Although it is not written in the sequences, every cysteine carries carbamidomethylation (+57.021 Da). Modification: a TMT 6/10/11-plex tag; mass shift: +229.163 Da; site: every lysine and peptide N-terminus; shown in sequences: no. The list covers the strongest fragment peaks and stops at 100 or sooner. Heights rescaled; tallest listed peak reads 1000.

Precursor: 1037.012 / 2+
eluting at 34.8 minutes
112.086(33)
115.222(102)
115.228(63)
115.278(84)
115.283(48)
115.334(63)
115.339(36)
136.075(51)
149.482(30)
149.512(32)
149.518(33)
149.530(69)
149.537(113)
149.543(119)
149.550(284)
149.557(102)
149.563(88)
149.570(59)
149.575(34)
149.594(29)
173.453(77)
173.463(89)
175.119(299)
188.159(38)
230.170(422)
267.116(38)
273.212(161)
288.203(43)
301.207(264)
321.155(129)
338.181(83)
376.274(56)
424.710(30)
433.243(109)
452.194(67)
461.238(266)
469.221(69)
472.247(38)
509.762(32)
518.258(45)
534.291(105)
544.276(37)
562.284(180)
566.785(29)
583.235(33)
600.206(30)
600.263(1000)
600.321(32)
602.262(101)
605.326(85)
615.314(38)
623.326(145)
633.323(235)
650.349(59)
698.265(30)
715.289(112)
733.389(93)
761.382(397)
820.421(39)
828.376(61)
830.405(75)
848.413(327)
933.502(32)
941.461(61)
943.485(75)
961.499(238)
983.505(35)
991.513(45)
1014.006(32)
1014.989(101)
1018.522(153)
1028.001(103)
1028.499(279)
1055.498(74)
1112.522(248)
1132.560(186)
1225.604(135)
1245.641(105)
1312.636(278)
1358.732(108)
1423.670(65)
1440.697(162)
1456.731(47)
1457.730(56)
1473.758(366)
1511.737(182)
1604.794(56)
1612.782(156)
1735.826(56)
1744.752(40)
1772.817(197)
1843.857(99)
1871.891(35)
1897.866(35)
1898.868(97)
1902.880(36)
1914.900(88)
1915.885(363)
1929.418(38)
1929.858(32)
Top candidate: ACTAQSLGNLLDMMYR - 99%
Matched intensity: 71%; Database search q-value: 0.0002; Taxon: Homo sapiens
Fragment assignments:
  112.086 immonium R-NH3
  136.075 immonium Y
  175.119 y1
  230.170 whole tag
  273.212 a1
  301.207 b1
  321.155 y2-NH3
  338.181 y2
  433.243 a2
  452.194 y3-NH3
  461.238 b2
  469.221 y3
  534.291 a3
  544.276 b3-H2O
  562.284 b3
  583.235 y4-NH3
  600.263 y4
  605.326 a4
  615.314 b4-H2O
  633.323 b4
  698.265 y5-NH3
  715.289 y5
  733.389 a5
  761.382 b5
  820.421 a6
  828.376 y6
  830.405 b6-H2O
  848.413 b6
  933.502 a7
  941.461 y7
  943.485 b7-H2O
  961.499 b7
  1018.522 b8
  1028.001 prec-H2O^2
  1028.499 prec-NH3^2
  1055.498 y8
  1112.522 y9
  1132.560 b9
  1225.604 y10
  1245.641 b10
  1312.636 y11
  1358.732 b11
  1423.670 y12-NH3
  1440.697 y12
  1456.731 b12-NH3
  1457.730 b12-NH3 13C
  1473.758 b12
  1511.737 y13
  1604.794 b13
  1612.782 y14
  1735.826 b14
  1772.817 y15

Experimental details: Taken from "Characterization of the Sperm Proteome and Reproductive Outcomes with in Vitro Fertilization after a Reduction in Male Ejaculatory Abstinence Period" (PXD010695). The biological material was derived from Homo sapiens. Conditions of this sample: material: sperm from semen; clinical group: normal. Digestion: trypsin. The instrument was Orbitrap Fusion, and the fragmentation method was HCD.